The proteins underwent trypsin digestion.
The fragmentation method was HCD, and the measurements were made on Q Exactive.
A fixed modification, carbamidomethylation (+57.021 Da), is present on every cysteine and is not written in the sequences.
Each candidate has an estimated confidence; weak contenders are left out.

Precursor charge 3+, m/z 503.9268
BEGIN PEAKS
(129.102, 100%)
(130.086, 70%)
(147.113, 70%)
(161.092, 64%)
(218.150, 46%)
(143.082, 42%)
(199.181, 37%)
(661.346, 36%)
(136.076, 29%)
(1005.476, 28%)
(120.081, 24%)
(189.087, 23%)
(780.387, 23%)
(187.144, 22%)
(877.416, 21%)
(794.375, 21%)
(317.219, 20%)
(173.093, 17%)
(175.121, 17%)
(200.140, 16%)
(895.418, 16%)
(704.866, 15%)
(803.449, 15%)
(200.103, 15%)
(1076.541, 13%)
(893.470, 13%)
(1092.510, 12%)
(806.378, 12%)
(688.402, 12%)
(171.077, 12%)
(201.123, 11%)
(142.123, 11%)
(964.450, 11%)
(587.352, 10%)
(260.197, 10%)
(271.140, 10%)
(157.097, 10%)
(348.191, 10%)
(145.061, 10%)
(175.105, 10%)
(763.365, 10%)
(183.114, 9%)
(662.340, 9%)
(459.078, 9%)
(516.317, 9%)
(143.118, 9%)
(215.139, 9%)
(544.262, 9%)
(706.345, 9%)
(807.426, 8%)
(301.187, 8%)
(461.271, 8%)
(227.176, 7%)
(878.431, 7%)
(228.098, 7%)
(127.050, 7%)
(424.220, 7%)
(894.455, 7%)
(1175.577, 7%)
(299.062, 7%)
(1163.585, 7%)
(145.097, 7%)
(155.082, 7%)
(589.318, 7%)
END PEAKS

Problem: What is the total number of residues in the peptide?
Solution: A total of 15 residues.

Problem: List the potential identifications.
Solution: TSGADRYATAAQVAK [99%]

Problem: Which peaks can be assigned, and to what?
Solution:
129.102 → y1-18
130.086 → y1-17
136.076 → Y immonium
147.113 → y1
161.092 → a2
171.077 → b2-18
189.087 → b2
200.140 → y2-18
201.123 → y2-17
218.150 → y2
228.098 → b3-18
271.140 → int AAQ
317.219 → y3
516.317 → y5
587.352 → y6
661.346 → y13(2+)
688.402 → y7
704.866 → y14(2+)

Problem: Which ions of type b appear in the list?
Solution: b2.

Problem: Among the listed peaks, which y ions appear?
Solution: y1, y2, y3, y5, y6, y7, y13 and y14.

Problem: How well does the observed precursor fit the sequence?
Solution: The theoretical value, m/z 503.9267, yields a relative error of +0.2 ppm.